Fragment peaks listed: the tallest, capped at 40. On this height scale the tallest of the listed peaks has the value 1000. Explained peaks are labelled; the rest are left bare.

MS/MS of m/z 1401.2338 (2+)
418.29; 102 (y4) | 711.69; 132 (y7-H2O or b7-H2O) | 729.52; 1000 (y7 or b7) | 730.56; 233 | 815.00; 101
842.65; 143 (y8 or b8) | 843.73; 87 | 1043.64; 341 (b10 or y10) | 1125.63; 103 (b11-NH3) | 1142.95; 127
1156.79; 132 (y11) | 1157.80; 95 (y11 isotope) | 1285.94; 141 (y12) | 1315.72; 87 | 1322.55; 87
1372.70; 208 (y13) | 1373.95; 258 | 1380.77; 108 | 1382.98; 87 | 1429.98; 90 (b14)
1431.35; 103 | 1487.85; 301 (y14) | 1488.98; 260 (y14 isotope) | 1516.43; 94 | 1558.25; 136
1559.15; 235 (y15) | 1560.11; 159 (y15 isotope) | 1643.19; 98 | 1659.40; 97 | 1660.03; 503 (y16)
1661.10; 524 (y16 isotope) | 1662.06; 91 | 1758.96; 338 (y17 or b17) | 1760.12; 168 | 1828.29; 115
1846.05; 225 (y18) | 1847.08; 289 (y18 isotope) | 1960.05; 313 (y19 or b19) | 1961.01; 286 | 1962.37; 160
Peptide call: VGLLDC(+57.02)ALNSVTADSEINSLPTISALK, probability 0.99
PTMs: carbamidomethylation on C6
Molecular formula: C120H205N31O43S
Calculated monoisotopic mass: 2800.4528 Da
Precursor error: +0.1 ppm
Intensity explained: 69%
Protein: Nucleolar protein 10 (NOL10, Q9BSC4)
Species: Homo sapiens
Order not shown by the fragments: V1-N9, S10-V11, I17-I23, S24-K27

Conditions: The study's record names Homo sapiens and Mus musculus. Peptides were produced with trypsin as the protease. Expect fragment mass errors of up to 0.5 m/z.